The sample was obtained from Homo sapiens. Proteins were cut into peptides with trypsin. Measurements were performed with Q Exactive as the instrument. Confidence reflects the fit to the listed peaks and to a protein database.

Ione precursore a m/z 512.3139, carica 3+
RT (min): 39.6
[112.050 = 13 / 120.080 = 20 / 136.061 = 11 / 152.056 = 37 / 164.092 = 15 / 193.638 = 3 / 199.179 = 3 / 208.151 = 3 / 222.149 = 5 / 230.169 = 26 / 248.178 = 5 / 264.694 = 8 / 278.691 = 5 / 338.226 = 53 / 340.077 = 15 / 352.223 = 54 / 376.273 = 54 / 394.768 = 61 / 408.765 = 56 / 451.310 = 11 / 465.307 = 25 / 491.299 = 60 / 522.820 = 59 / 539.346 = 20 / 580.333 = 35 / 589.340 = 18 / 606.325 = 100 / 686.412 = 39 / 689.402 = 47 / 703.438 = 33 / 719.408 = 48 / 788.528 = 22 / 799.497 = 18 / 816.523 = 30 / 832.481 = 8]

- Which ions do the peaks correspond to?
  376.273 (y1) | 491.299 (y2) | 606.325 (y3) | 719.408 (y4) | 193.638 (b1^2) | 222.149 (b2^2) | 278.691 (b3^2) | 703.438 (b4) | 352.223 (b4^2) | 816.523 (b5) | 408.765 (b5^2) | 465.307 (b6^2) | 522.820 (b7^2) | 580.333 (b8^2) | 539.346 (b3-17) | 686.412 (b4-17) | 799.497 (b5-17) | 788.528 (a5) | 120.080 (imm(F)) | 230.169 (cleaved tag)

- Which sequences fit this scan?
  1) [TMT6plex]-RGLFIIDDK[TMT6plex] (99%)

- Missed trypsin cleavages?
  Count: 1. Location: after R1.

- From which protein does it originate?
  Peroxiredoxin-1 (PRDX1, Q06830), residues 128 to 136; the same sequence is also encoded elsewhere (other genes: 1).

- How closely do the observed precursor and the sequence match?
  Calc. m/z 512.3168, error -5.6 ppm.